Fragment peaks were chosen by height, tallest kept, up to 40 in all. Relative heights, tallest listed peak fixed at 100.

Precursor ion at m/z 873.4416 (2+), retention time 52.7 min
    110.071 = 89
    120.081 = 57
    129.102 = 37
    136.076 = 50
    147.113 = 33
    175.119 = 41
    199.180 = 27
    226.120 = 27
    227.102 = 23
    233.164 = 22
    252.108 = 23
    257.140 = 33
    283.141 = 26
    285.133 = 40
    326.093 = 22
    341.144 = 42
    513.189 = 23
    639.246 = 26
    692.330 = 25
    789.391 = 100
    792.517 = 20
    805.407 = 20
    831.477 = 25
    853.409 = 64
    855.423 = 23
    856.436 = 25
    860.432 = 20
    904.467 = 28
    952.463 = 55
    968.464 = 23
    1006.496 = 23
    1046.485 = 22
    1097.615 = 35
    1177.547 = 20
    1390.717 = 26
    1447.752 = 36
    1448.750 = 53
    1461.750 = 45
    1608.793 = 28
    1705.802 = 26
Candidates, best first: {"HFAGDVLGYITPWNR": "fairly high"}
Modified residues: none | Monoisotopic mass: 1744.8685 Da | Intensity explained: 31% | Bonds covered: 5 of 14 | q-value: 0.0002 | From protein: Chitinase domain-containing protein 1 (CHID1, Q5EAB4) | Location: 76-90 | Measured neutral mass: 1744.869 Da | Order taken from the database: G4-L7, G8-N14
Marked peaks: 110.071: imm(H); 120.081: imm(F); 136.076: imm(Y); 175.119: y1; 257.140: a2; 285.133: b2; 1006.496: y8; 1390.717: y12; 1461.750: y13; 1608.793: y14

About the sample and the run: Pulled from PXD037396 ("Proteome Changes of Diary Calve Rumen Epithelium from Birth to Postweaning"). The sample material stems from Bos taurus. Experimental condition: strain: Holstein; material: rumen epithelium. Proteolytic enzyme: trypsin. Spectra from Q Exactive HF, fragmentation method HCD.